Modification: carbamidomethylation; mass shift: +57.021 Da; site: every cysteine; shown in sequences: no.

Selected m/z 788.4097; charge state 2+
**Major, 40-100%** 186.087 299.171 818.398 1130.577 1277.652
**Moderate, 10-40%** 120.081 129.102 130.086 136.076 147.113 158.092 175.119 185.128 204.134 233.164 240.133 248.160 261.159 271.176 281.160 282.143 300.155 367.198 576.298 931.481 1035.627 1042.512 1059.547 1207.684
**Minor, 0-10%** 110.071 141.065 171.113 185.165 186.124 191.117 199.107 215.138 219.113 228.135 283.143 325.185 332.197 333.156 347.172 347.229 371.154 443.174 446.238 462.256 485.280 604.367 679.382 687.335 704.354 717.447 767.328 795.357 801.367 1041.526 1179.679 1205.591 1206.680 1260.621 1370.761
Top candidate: NALFAQLNQGGDVTK
Assignment confidence: 99%
Also possible: none close
Modified residues: none; Molecular formula: C68H110N20O23; Calculated monoisotopic mass: 1574.8053 Da; Precursor mass error: -0.3 ppm; Explained intensity: 72%; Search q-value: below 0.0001; Source protein: C-CAP/cofactor C-like domain-containing protein (PANT1444_LOCUS18842, A0A7S0I044); Species: Phaeocystis antarctica; Observed mass: 1574.805 Da; Order taken from the database: N1-A2
Peak labels: 147.113 (y1) | 248.160 (y2) | 347.229 (y3) | 462.256 (y4) | 576.298 (y6) | 704.354 (y7) | 818.398 (y8) | 931.481 (y9) | 1059.547 (y10) | 1130.577 (y11) | 1277.652 (y12) | 186.087 (b2) | 299.171 (b3) | 446.238 (b4) | 129.102 (y1-H2O) | 130.086 (y1-NH3) | 687.335 (y7-NH3) | 801.367 (y8-NH3) | 1041.526 (y10-H2O) | 1042.512 (y10-NH3) | 1260.621 (y12-NH3) | 281.160 (b3-H2O) | 282.143 (b3-NH3) | 158.092 (a2) | 271.176 (a3) | 185.128 (internal AL) | 191.117 (internal FA-CO) | 219.113 (internal FA) | 228.135 (internal LN) | 233.164 (internal LF-CO) | 261.159 (internal LF) | 332.197 (internal ALF) | 347.172 (internal FAQ) | 120.081 (imm F)

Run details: Origin (species): Phaeocystis antarctica. Proteins were proteolysed with trypsin. Data acquired on Q Exactive.